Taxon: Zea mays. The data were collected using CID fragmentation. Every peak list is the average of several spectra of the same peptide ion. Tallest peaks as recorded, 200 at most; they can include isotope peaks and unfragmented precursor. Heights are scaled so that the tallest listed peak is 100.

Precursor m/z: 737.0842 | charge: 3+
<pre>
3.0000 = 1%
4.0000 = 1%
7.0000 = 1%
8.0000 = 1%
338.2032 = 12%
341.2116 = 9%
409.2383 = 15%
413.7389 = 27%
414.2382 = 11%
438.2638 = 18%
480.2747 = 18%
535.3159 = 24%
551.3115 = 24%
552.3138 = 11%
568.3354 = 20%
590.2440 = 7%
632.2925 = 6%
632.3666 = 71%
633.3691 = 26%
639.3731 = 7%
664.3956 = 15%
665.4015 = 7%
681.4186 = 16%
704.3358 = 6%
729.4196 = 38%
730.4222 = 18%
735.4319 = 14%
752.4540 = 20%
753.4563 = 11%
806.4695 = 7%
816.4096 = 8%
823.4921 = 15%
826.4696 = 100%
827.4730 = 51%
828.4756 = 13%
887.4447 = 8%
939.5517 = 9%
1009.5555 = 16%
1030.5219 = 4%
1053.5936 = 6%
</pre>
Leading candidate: QLIAAALAAGEFNLPPPPPPPK (prob. 0.99)
Modifications: none
Chemical formula: C105H165N25O27
Calculated monoisotopic mass: 2208.2307 Da
Share of listed intensity explained: 93%
Cleavages seen: 13 of 21
Annotation: 341.21: y3, 438.26: y4, 535.32: y5, 632.37: y6, 729.42: y7, 826.47: y8, 413.74: y8 2+, 939.55: y9, 1053.59: y10, 568.34: b6, 681.42: b7, 752.45: b8, 823.49: b9, 1009.56: b11, 338.20: b3-NH3, 409.24: b4-NH3, 480.27: b5-NH3, 551.31: b6-NH3, 664.40: b7-NH3, 735.43: b8-NH3, 806.47: b9-NH3, 414.24: y8 2+ isotope, 552.31: b6-NH3 isotope, 633.37: y6 isotope, 665.40: b7-NH3 isotope, 730.42: y7 isotope, 753.46: b8 isotope, 827.47: y8 isotope, 828.48: y8 2nd isotope